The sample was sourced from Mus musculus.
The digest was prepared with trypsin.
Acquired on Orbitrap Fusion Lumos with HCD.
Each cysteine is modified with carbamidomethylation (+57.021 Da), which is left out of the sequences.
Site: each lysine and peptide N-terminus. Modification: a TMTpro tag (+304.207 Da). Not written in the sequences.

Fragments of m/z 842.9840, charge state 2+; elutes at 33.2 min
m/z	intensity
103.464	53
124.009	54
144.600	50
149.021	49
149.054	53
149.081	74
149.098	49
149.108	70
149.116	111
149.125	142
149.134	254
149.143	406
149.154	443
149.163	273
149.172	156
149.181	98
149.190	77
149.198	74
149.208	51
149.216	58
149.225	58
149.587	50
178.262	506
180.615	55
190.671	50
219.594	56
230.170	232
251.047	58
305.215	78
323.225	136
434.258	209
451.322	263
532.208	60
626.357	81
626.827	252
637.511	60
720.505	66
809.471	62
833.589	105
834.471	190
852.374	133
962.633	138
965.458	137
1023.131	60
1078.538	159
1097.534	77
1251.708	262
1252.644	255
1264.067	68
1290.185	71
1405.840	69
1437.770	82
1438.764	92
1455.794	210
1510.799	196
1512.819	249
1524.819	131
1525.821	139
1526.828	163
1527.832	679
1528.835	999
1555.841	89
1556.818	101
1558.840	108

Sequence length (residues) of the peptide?
8 amino acid residues.

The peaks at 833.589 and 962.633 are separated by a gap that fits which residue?
The interval measures 129.044 and matches glutamate (E), residue mass 129.043.

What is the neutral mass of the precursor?
Subtract 1.00728 from the m/z and multiply the result by 2: 1683.953 Da.

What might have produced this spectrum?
{"ECEEIIRK": "very strong"}

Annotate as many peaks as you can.
451.322 y_1 | 720.505 y_3 | 833.589 y_4 | 962.633 y_5 | 1251.708 y_7 | 626.357 y_7++ | 434.258 b_1 | 852.374 b_4 | 965.458 b_5 | 1078.538 b_6 | 834.471 p-NH3++ | 305.215 cleaved tag

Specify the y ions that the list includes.
y1, y3, y4, y5 and y7.

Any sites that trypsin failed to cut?
1, C-terminal to R7.

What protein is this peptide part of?
Fibrinogen beta chain (Fgb, Q8K0E8), residues 230 to 237.